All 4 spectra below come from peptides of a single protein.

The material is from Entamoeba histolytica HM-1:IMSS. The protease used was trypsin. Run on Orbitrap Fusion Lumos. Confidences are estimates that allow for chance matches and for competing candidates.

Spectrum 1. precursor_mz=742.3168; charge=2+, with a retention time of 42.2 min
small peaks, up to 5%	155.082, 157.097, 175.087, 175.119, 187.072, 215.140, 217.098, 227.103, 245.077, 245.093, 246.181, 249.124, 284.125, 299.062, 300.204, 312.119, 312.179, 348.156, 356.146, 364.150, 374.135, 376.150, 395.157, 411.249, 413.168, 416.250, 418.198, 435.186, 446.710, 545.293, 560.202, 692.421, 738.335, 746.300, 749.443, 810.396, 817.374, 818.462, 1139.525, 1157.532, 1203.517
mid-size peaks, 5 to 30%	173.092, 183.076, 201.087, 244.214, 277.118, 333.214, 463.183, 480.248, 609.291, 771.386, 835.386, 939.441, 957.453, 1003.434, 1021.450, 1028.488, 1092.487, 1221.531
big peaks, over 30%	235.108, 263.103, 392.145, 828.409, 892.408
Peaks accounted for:
mz,ion
246.181,y2
333.214,y3
480.248,y4
609.291,y5
738.335,y6
835.386,y7
418.198,y7^2+
892.408,y8
446.710,y8^2+
1021.450,y9
1092.487,y10
1221.531,y11
263.103,b2
392.145,b3
463.183,b4
746.300,b7
416.250,y4-CH4SO
545.293,y5-CH4SO
771.386,y7-CH4SO
817.374,y7-H2O
828.409,y8-CH4SO
957.453,y9-CH4SO
1003.434,y9-H2O
1028.488,y10-CH4SO
1157.532,y11-CH4SO
1203.517,y11-H2O
245.093,b2-H2O
374.135,b3-H2O
235.108,a2
364.150,a3
435.186,a4
155.082,int(GP)
173.092,int(EA-CO)
183.076,int(EA-H2O)
187.072,int(EG)
201.087,int(EA)
227.103,int(PE)
249.124,int(FE-CO)
277.118,int(FE)
284.125,int(EGP)
348.156,int(FEA)
356.146,int(PEE)
413.168,int(EGPE)
Proposed peptide: DFEAEGPEEM(+15.99)SVK, 0.99

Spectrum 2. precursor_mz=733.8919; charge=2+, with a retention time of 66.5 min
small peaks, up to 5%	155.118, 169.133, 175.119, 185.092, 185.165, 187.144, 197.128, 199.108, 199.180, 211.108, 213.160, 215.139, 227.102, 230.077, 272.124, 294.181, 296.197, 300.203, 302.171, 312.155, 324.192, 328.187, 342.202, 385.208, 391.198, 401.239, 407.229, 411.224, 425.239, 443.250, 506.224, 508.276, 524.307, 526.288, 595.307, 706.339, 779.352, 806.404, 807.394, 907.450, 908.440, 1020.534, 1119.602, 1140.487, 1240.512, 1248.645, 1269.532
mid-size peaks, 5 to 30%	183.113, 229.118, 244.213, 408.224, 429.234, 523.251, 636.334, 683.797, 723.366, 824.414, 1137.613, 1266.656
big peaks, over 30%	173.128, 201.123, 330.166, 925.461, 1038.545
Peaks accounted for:
mz,ion
294.181,y2
408.224,y3
523.251,y4
636.334,y5
723.366,y6
824.414,y7
925.461,y8
1038.545,y9
1137.613,y10
1266.656,y11
201.123,b2
330.166,b3
429.234,b4
391.198,y3-NH3
506.224,y4-NH3
706.339,y6-NH3
806.404,y7-H2O
807.394,y7-NH3
907.450,y8-H2O
908.440,y8-NH3
1020.534,y9-H2O
1119.602,y10-H2O
1248.645,y11-H2O
183.113,b2-H2O
312.155,b3-H2O
411.224,b4-H2O
524.307,b5-H2O
173.128,a2
302.171,a3
401.239,a4
185.165,int(VL-CO)
187.144,int(LT-CO)
197.128,int(LT-H2O)
211.108,int(VE-H2O)
213.160,int(VL)
215.139,int(LT)
229.118,int(VE)
230.077,int(DN)
324.192,int(EVL-H2O)
328.187,int(VEV)
342.202,int(EVL)
443.250,int(EVLT)
Proposed peptide: TVEVLTTSIDNFK, 0.99

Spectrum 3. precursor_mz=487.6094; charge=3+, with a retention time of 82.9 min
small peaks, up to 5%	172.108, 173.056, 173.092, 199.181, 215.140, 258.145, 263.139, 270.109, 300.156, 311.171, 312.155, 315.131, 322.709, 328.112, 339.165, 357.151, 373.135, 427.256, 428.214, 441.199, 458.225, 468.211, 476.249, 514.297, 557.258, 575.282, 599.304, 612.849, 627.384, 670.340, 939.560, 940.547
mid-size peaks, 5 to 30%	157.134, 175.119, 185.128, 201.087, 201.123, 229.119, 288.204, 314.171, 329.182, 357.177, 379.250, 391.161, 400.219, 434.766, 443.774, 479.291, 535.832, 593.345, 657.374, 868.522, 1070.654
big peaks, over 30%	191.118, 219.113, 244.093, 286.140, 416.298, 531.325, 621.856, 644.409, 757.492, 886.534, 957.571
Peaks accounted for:
mz,ion
175.119,y1
288.204,y2
416.298,y3
531.325,y4
644.409,y5
322.709,y5^2+
757.492,y6
379.250,y6^2+
886.534,y7
443.774,y7^2+
957.571,y8
479.291,y8^2+
1070.654,y9
535.832,y9^2+
593.345,y10^2+
621.856,y11^2+
657.374,y12^2+
219.113,b2
391.161,b4
575.282,b6
514.297,y4-NH3
627.384,y5-NH3
868.522,y7-H2O
434.766,y7-H2O^2+
939.560,y8-H2O
940.547,y8-NH3
612.849,y11-H2O^2+
191.118,a2
157.134,int(LA-CO)
173.056,int(GD)
173.092,int(AE-CO)
185.128,int(LA)
201.087,int(AE)
201.123,int(DL-CO)
229.119,int(DL)
244.093,int(AGD)
286.140,int(GDL)
300.156,int(DLA)
314.171,int(LAE)
357.177,int(AGDL)
427.256,int(LAEL)
Proposed peptide: FAGDLAELLDKLR, 0.99

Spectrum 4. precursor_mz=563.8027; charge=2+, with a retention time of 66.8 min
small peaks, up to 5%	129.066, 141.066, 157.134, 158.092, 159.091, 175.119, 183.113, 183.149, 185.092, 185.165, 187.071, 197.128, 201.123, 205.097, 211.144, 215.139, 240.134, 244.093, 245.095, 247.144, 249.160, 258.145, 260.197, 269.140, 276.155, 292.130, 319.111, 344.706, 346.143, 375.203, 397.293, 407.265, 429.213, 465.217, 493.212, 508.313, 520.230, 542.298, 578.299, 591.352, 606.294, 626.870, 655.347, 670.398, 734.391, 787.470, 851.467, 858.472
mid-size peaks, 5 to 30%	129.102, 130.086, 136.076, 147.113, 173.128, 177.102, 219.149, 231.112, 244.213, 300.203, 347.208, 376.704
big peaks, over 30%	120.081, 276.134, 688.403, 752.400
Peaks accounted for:
mz,ion
147.113,y1
260.197,y2
407.265,y3
508.313,y4
655.347,y5
752.400,y6
376.704,y6^2+
851.467,y7
129.066,b2
276.134,b3
375.203,b4
129.102,y1-H2O
130.086,y1-NH3
591.352,y5-CH4SO
688.403,y6-CH4SO
734.391,y6-H2O
344.706,y6-CH4SO^2+
787.470,y7-CH4SO
347.208,a4
177.102,int(GF-CO)
197.128,int(VP)
205.097,int(GF)
219.149,int(FV-CO)
245.095,int(PM(+15.99))
247.144,int(FV)
346.143,int(PM(+15.99)T)
493.212,int(PM(+15.99)TF)
606.294,int(PM(+15.99)TFL)
120.081,immonium F
Proposed peptide: AGFVPM(+15.99)TFLK, 0.99

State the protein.
Variant sh3 domain containing protein (EHI_110690, C4LUB6).

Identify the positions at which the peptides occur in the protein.
FAGDLAELLDKLR (24-36), TVEVLTTSIDNFK (87-99), DFEAEGPEEMSVK (316-328), AGFVPMTFLK (354-363).

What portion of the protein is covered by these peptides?
Residues covered: 49; residues in the protein: 366; coverage: 13%.